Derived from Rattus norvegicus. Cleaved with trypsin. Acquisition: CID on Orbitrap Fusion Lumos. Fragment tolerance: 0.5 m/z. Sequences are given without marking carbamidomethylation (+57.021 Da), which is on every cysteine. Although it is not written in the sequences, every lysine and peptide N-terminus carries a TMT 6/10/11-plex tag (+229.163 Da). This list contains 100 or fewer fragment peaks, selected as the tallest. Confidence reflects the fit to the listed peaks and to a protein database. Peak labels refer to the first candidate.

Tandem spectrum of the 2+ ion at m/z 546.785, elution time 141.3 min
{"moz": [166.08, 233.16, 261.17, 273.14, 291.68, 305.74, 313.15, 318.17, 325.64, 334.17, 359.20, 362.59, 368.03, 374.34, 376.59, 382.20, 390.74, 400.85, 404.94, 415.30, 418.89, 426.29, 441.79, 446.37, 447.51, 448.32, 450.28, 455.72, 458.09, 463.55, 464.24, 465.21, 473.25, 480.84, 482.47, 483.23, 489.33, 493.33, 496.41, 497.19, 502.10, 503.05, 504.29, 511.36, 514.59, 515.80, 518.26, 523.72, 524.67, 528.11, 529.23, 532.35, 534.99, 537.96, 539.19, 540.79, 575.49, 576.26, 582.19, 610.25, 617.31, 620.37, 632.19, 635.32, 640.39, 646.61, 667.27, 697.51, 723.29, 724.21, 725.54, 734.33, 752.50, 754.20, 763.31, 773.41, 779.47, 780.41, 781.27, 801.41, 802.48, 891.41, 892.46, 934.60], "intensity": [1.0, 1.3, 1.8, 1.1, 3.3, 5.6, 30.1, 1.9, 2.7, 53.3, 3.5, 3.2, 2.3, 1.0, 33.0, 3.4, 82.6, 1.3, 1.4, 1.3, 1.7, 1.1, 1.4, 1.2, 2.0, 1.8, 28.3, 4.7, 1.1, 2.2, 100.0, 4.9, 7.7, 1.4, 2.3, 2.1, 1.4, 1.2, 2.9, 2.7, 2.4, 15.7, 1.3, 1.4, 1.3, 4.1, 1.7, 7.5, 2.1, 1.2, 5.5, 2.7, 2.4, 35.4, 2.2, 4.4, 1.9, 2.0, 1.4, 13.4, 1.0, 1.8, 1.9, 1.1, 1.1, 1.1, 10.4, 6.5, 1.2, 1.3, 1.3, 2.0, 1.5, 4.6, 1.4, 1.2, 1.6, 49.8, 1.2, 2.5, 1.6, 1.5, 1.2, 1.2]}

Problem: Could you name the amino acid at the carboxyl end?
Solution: Phenylalanine [F].

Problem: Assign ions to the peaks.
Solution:
313.15,y2 +FF
734.33,y6
359.20,b1 +E
473.25,b2 +N
610.25,b3 +H
667.27,b4 +G
334.17,b4²⁺
780.41,b5 +I
390.74,b5²⁺
464.24,b6²⁺ +F
537.96,p-H2O²⁺
781.27,b5 13C

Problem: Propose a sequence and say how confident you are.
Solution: ENHGIFF - 99%

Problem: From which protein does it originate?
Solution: Macrophage-capping protein (Capg, Q6AYC4), residues 37 to 43.

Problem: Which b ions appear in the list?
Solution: b1, b2, b3, b4, b5 and b6.